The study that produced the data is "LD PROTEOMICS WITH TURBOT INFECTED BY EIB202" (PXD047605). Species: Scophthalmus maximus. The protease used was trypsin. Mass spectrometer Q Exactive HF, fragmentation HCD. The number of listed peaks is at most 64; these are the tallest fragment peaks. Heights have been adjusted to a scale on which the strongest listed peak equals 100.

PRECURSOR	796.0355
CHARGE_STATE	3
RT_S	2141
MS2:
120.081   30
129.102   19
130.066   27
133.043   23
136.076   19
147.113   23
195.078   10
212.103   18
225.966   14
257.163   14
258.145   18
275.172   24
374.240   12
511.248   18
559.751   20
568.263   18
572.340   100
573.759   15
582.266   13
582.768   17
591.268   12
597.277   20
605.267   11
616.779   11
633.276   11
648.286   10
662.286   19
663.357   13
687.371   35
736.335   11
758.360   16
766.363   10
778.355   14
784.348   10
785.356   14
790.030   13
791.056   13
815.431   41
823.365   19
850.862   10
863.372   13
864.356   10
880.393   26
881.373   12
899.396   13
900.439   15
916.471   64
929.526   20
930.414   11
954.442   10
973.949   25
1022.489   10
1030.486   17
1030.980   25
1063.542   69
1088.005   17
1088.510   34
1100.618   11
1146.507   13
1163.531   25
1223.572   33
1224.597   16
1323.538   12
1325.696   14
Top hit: NPDNRPEGPWC[Carbamidomethyl]FTQDPTVQK [99%]
Modifications: carbamidomethylation on C11
Monoisotopic mass: 2385.0808 Da
Error: +1.6 ppm
Intensity explained: 65%
Bonds covered: 14 of 19
Measured neutral mass: 2385.085 Da
Marked peaks:
immonium F: 120.081
y1-H2O: 129.102
immonium C(cam): 133.043
y1: 147.113
b2-NH3: 195.078
b2: 212.103
y2-H2O: 257.163
y2-NH3: 258.145
y2: 275.172
y3: 374.240
y5: 572.340
b10-NH3++: 573.759
b10++: 582.266
b10++ 13C: 582.768
b5: 597.277
b11++: 662.286
y6: 687.371
parent-H2O+++: 790.030
y7: 815.431
b7: 823.365
b8-NH3: 863.372
b8: 880.393
y8: 916.471
y17++: 1030.486
y17++ 13C: 1030.980
y9: 1063.542
y18++: 1088.005
y18++ 13C: 1088.510
b10-NH3: 1146.507
b10: 1163.531
y10: 1223.572
b11: 1323.538